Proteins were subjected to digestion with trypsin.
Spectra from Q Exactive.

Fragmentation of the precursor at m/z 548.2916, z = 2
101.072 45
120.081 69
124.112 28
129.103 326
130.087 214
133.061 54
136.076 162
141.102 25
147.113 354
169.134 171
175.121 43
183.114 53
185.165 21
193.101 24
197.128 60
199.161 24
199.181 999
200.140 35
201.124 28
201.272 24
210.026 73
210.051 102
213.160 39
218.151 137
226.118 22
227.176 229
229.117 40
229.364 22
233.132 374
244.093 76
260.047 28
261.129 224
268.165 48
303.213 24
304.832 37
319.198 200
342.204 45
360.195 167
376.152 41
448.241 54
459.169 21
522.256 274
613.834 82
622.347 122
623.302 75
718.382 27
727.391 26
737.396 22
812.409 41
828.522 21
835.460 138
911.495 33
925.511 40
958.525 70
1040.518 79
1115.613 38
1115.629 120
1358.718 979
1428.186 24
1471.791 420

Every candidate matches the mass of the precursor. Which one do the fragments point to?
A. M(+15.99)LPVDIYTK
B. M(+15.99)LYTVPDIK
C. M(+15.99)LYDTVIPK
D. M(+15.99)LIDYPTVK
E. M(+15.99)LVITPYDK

E
How many b and y ions match? 3 for A, 3 for B, 3 for C, 3 for D and 6 for E.

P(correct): 99%
Interpreted peaks:
y1-H2O+	129.103
y1-NH3+	130.087
Y immonium	136.076
y1+	147.113
b2-CH4SO+	197.128
a2+	233.132
b2+	261.129
b3+	360.195
int. PYD	376.152
y4+	522.256
y5+	623.302
y6-H2O+	718.382
y7+	835.460